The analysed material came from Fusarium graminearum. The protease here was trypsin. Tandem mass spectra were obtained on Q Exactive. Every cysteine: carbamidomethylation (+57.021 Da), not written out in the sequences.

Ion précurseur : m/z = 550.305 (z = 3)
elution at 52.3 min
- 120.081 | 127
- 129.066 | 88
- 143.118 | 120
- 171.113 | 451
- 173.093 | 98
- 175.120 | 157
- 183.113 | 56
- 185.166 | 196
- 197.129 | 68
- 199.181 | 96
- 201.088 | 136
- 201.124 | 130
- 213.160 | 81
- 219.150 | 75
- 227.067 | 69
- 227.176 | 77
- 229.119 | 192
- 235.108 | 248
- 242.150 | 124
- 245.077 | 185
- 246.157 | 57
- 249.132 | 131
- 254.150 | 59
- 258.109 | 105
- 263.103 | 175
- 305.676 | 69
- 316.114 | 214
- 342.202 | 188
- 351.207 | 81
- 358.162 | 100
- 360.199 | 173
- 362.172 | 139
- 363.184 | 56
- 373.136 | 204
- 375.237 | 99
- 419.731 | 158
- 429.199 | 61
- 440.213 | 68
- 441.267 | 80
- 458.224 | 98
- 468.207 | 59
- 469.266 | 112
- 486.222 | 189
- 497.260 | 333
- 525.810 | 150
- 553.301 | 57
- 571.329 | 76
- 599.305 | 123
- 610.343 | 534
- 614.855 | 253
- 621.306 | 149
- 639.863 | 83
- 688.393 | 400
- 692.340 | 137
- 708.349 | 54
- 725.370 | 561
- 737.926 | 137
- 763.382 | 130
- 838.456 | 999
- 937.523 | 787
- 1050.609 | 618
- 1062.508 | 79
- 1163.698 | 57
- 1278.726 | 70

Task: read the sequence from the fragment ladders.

The precursor ion (m/z 550.305, charge 3+) has a neutral mass of 1647.893 Da.

y ions in order from the C-terminus, measured from water plus a proton (19.018):
y1 175.120: +156.102 = R
y2 246.157: +71.037 = A
y3 360.199: +114.042 = N
y4 497.260: +137.061 = H
y5 610.343: +113.083 = L/I
y6 725.370: +115.027 = D
y7 838.456: +113.086 = L/I
y8 937.523: +99.067 = V
y9 1050.609: +113.086 = L/I
y10 1163.698: +113.089 = L/I
y11 1278.726: +115.028 = D
The gap from the last y ion to the whole peptide (MH+) is 370.17, which corresponds to an unread stretch

Reading from the N-terminal end, the b series starts at a proton (1.007):
b2 171.113: +170.106 = a gap consistent with A + V, or G + L/I
b3 242.150: +71.037 = A
b5 486.222: +244.072 = a gap consistent with D + E, or M(+15.99) + P
b6 599.305: +113.083 = L/I

From b 242.150, y 1278.726 and the neutral mass: 129.03 = E

The steps fix <gap 170.106>AEDLLVLDLHNAR, where a mass stands for residues that they leave open. Mass does not tell L from I, so L stands for either.

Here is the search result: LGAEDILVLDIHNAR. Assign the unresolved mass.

170.106: LG, 170.106 by calculation
Peptide mass: 1647.894 Da (calculated).

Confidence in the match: secure, 99%
Annotated peaks: 129.066 is GA internal | 143.118 is a2 | 171.113 is b2 | 173.093 is AE-CO internal | 175.120 is y1 | 185.166 is LV-CO internal | 199.181 is IL-CO internal | 201.088 is AE internal | 201.124 is DI-CO internal | 213.160 is LV internal | 227.067 is ED-H2O internal | 227.176 is IL internal | 229.119 is DI internal | 242.150 is b3 | 245.077 is ED internal | 246.157 is y2 | 249.132 is y4(2+) | 258.109 is GAE internal | 305.676 is y5(2+) | 316.114 is AED internal | 342.202 is DIL internal | 358.162 is EDI internal | 360.199 is y3 | 373.136 is GAED internal | 419.731 is y7(2+) | 429.199 is AEDI internal | 458.224 is a5 | 468.207 is b5-H2O | 469.266 is y8(2+) | 486.222 is b5 | 497.260 is y4 | 525.810 is y9(2+) | 599.305 is b6 | 610.343 is y5 | 639.863 is y11(2+) | 708.349 is y6-NH3 | 725.370 is y6 | 838.456 is y7 | 937.523 is y8 | 1050.609 is y9 | 1163.698 is y10 | 1278.726 is y11